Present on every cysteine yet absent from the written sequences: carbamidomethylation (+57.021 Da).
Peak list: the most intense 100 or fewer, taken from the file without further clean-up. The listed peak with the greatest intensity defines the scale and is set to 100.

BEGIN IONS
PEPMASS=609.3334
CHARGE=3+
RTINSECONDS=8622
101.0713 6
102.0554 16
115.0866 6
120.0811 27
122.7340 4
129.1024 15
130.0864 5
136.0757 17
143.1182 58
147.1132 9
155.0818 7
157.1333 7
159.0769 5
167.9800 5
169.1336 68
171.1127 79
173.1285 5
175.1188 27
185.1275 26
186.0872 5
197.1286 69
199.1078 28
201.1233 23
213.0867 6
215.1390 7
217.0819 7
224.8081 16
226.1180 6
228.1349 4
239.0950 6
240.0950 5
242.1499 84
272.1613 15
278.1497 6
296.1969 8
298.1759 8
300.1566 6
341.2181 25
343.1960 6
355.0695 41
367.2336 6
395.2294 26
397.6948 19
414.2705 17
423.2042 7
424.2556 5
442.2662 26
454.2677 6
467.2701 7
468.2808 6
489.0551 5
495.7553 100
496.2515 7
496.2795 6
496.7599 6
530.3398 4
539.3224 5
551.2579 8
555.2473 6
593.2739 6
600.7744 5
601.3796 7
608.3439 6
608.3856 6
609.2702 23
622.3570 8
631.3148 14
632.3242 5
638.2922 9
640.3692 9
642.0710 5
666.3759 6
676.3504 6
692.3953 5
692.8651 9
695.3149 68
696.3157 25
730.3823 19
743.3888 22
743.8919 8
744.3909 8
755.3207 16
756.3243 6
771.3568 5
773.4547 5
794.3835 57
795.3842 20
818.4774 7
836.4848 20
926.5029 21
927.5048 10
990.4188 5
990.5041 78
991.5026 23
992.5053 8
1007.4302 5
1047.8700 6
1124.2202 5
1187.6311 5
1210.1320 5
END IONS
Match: GLAVTPTPVPVVGSQM(ox)TR
Confidence: 99%
Elemental formula: C79H136N22O25S
Calculated monoisotopic mass: 1824.9768 Da
Mass error: +0.9 ppm
Annotation: 101.0713 (Q immonium), 143.1182 (a2), 157.1333 (LA-28 internal), 169.1336 (PV-28 internal), 171.1127 (b2), 173.1285 (VT-28 internal), 175.1188 (y1), 185.1275 (LA internal), 197.1286 (PV internal), 199.1078 (TP internal), 201.1233 (VT internal), 242.1499 (b3), 272.1613 (AVT internal), 296.1969 (VPV internal), 298.1759 (VTP internal), 300.1566 (TPT internal), 341.2181 (b4), 343.1960 (VVGS internal), 395.2294 (PTPV internal), 397.6948 (y7(2+)), 414.2705 (a5), 423.2042 (y3), 424.2556 (b5-18), 442.2662 (b5), 495.7553 (y9(2+)), 539.3224 (b6), 551.2579 (y4), 622.3570 (b7-18), 631.3148 (y6-64), 638.2922 (y5), 640.3692 (b7), 692.8651 (y13(2+)), 695.3149 (y6), 696.3157 (y6 M+1), 730.3823 (y7-64), 743.3888 (y14(2+)), 743.8919 (y14(2+) M+1), 744.3909 (y14(2+) M+2), 794.3835 (y7), 795.3842 (y7 M+1), 818.4774 (b9-18), 836.4848 (b9), 926.5029 (y9-64), 927.5048 (y9-64 M+1), 990.5041 (y9), 991.5026 (y9 M+1), 992.5053 (y9 M+2)

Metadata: The sample originates from Homo sapiens. The sample: material: cells; strain: 143B.TK- and its rho0 derivative (mixed); method: SILAC labelling, Q Exactive; silac mix: rho0 cells versus parental 143B.TK- cells. Fragmentation: HCD.